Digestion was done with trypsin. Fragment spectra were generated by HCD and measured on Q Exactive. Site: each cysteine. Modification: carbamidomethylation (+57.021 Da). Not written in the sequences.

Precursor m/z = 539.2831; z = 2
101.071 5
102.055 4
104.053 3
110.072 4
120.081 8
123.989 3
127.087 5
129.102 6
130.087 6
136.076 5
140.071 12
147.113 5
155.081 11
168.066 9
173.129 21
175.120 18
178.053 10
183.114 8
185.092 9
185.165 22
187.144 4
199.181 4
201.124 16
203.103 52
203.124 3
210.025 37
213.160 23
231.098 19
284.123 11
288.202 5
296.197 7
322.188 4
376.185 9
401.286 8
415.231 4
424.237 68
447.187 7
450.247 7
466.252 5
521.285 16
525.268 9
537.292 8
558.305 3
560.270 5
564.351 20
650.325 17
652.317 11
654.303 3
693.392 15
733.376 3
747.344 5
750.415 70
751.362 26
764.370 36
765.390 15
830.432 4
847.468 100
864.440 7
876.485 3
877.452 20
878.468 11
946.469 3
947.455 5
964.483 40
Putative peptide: TEPGEYLIR
Conf.: very high
Modifications: none
Molecular formula: C48H76N12O16
Matched intensity: 46%
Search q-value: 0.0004
Precursor neutral mass: 1076.552 Da
Identified fragments:
847.468 → y7
750.415 → y6
424.237 → y7++
203.103 → a2
564.351 → y4
231.098 → b2
175.120 → y1
693.392 → y5
155.081 → int(PG)
284.123 → int(EPG)
401.286 → y3
447.187 → int(PGEY)
288.202 → y2
127.087 → int(PG-CO)
136.076 → immonium Y
560.270 → int(PGEYL)
415.231 → y7-H2O++
102.055 → immonium E
Probably co-isolated: ISLNEAQFR [z=2] - b2 201.124, y2 322.188, y3 450.247, y4 521.285, y5 650.325, y6 764.370, y7 877.452, y8 964.483